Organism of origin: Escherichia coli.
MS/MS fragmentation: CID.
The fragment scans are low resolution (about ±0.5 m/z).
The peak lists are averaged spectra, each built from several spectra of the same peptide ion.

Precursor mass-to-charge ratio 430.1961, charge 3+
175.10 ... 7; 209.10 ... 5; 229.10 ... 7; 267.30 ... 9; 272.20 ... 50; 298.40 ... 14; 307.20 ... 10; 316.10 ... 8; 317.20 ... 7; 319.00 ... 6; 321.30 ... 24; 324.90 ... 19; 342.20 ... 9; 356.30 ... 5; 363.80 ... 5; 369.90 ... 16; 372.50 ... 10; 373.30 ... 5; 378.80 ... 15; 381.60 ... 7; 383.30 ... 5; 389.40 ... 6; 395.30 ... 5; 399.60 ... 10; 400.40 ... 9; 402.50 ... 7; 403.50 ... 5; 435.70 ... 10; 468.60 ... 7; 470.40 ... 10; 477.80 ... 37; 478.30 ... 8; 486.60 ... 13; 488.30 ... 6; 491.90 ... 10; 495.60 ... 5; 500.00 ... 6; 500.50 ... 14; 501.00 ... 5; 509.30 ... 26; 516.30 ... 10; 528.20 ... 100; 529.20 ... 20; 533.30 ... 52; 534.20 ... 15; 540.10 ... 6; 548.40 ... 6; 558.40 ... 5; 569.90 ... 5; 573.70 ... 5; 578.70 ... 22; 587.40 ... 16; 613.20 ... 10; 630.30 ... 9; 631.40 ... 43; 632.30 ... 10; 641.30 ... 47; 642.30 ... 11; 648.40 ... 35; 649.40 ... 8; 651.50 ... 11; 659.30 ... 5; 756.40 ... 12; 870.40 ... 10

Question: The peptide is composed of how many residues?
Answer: A total of 11 residues.

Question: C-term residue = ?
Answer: That is arginine (R).

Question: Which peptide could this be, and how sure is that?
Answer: HMSGDIDNFPR
ID confidence: 99%

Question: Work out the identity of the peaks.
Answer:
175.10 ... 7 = y1; 209.10 ... 5 = ?; 229.10 ... 7 = ?; 267.30 ... 9 = y4 2+; 272.20 ... 50 = y2; 298.40 ... 14 = ?; 307.20 ... 10 = ?; 316.10 ... 8 = ?; 317.20 ... 7 = ?; 319.00 ... 6 = ?; 321.30 ... 24 = b6 2+; 324.90 ... 19 = y5 2+; 342.20 ... 9 = ?; 356.30 ... 5 = b3; 363.80 ... 5 = ?; 369.90 ... 16 = b7-H2O 2+; 372.50 ... 10 = ?; 373.30 ... 5 = ?; 378.80 ... 15 = b7 2+; 381.60 ... 7 = ?; 383.30 ... 5 = ?; 389.40 ... 6 = ?; 395.30 ... 5 = ?; 399.60 ... 10 = ?; 400.40 ... 9 = ?; 402.50 ... 7 = ?; 403.50 ... 5 = ?; 435.70 ... 10 = b8 2+; 468.60 ... 7 = ?; 470.40 ... 10 = ?; 477.80 ... 37 = ?; 478.30 ... 8 = ?; 486.60 ... 13 = ?; 488.30 ... 6 = ?; 491.90 ... 10 = ?; 495.60 ... 5 = ?; 500.00 ... 6 = ?; 500.50 ... 14 = ?; 501.00 ... 5 = ?; 509.30 ... 26 = b9 2+; 516.30 ... 10 = y4-NH3; 528.20 ... 100 = b5; 529.20 ... 20 = b5 isotope; 533.30 ... 52 = y4; 534.20 ... 15 = y4 isotope; 540.10 ... 6 = ?; 548.40 ... 6 = ?; 558.40 ... 5 = ?; 569.90 ... 5 = ?; 573.70 ... 5 = ?; 578.70 ... 22 = ?; 587.40 ... 16 = ?; 613.20 ... 10 = ?; 630.30 ... 9 = y5-H2O; 631.40 ... 43 = ?; 632.30 ... 10 = ?; 641.30 ... 47 = b6; 642.30 ... 11 = b6 isotope; 648.40 ... 35 = y5; 649.40 ... 8 = y5 isotope; 651.50 ... 11 = ?; 659.30 ... 5 = ?; 756.40 ... 12 = b7; 870.40 ... 10 = b8

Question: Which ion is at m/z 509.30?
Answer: The ion b9 2+ gives the peak at m/z 509.30; it corresponds to the first 9 residues (HMSGDIDNF), charge 2+.

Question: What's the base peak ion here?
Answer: m/z 528.20 is b5: the first 5 residues (HMSGD), charge 1+.

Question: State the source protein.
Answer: Luciferase-like monooxygenase (yhbW, P0ADV5), residues 127 to 137.